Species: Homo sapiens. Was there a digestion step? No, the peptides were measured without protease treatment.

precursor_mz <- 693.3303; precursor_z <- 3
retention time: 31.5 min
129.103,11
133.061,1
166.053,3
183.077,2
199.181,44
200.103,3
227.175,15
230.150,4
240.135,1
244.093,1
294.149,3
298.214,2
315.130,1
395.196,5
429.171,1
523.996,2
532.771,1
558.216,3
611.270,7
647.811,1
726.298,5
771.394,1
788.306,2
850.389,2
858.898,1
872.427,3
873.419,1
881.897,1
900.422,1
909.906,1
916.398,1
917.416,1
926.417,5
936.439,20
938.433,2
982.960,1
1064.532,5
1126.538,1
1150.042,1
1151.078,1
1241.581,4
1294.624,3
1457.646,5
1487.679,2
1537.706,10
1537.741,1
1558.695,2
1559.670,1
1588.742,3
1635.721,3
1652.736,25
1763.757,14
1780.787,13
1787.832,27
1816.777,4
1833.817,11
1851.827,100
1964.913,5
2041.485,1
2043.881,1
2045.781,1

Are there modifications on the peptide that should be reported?
Yes. Modification list: oxidation on M18.

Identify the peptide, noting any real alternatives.
LIAQDNETEKPIDSETKM[Oxidation] 0.99

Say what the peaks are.
166.05 is y1, 199.18 is a2, 200.10 is int. AQ, 227.18 is b2, 230.15 is y2-CH4SO, 244.09 is int. QD, 294.15 is y2, 298.21 is b3, 315.13 is int. AQD, 395.20 is y3, 429.17 is int. AQDN, 532.77 is y9²⁺, 611.27 is y5, 647.81 is y11²⁺, 726.30 is y6, 881.90 is y15-H2O²⁺, 917.42 is y16-H2O²⁺, 926.42 is y16²⁺, 936.44 is y8, 982.96 is y17²⁺, 1064.53 is y9, 1294.62 is y11, 1537.71 is y13, 1537.74 is b14-NH3, 1588.74 is y14-CH4SO, 1635.72 is y14-NH3, 1652.74 is y14, 1763.76 is y15-NH3, 1780.79 is y15, 1787.83 is y16-CH4SO, 1833.82 is y16-H2O, 1851.83 is y16, 1964.91 is y17

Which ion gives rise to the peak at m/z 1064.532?
The peak at m/z 1064.532 belongs to y9, i.e. the last 9 residues (KPIDSETKM), charge 1+.

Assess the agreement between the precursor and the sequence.
The theoretical m/z is 693.3368, which gives an error of -9.3 ppm.

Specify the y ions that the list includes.
y1, y2, y3, y5, y6, y8, y9, y11, y13, y14, y15, y16 and y17.

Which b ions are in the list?
b2 and b3.